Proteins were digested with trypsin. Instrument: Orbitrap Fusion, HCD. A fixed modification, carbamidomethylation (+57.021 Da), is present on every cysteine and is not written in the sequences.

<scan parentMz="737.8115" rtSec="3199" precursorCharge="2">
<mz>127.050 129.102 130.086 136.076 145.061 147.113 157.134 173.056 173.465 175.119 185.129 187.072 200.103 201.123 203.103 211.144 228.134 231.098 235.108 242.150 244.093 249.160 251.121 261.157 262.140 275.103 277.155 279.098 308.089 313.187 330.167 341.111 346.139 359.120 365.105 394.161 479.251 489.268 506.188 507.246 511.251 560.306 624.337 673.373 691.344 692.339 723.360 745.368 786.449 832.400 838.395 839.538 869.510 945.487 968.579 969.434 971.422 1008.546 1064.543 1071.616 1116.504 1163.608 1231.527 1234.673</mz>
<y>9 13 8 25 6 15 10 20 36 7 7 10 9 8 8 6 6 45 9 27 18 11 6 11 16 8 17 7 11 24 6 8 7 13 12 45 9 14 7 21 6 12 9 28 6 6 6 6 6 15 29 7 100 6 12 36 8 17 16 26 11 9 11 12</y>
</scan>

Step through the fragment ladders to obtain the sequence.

At charge 2+, a precursor m/z of 737.8115 gives a neutral mass of 1473.608 Da.

y series, read from the C-terminus, starting from water plus a proton (19.018):
y1 147.113: +128.095 = K
y2 262.140: +115.027 = D
y4 489.268: +227.128 = a gap that fits A + R, or L/I + N, or Q + V (order open)
y5 560.306: +71.038 = A
y6 723.360: +163.054 = Y
y7 838.395: +115.035 = D
y8 969.434: +131.039 = M
y9 1116.504: +147.070 = F
y10 1231.527: +115.023 = D
The last y ion falls 243.09 short of MH+, which corresponds to a gap that fits D + Q, or E + N, or G + W (order open)

Reading the b ions from the N-terminus, with a proton (1.007) as the start:
b2 173.056: +172.049 = a gap that fits D + G (order open)
b3 244.093: +71.037 = A
b4 359.120: +115.027 = D
b5 506.188: +147.068 = F

Together the steps give (172.049 Da)ADFMDYA(227.128 Da)DK, with each open stretch written as its mass.

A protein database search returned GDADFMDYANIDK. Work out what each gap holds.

172.049 Da is GD, whose residues add up to 172.048.
227.128 Da is NI, whose residues add up to 227.127.
Whole peptide: calculated 1473.608 Da, measured 1473.608.

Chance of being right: 99%
Ion assignments: y1 at 147.113, y2 at 262.140, y4 at 489.268, y5 at 560.306, y6 at 723.360, y7 at 838.395, y8 at 969.434, y9 at 1116.504, y10 at 1231.527, b2 at 173.056, b3 at 244.093, b4 at 359.120, b5 at 506.188, y1-H2O at 129.102, y1-NH3 at 130.086, b4-H2O at 341.111, a2 at 145.061, imm Y at 136.076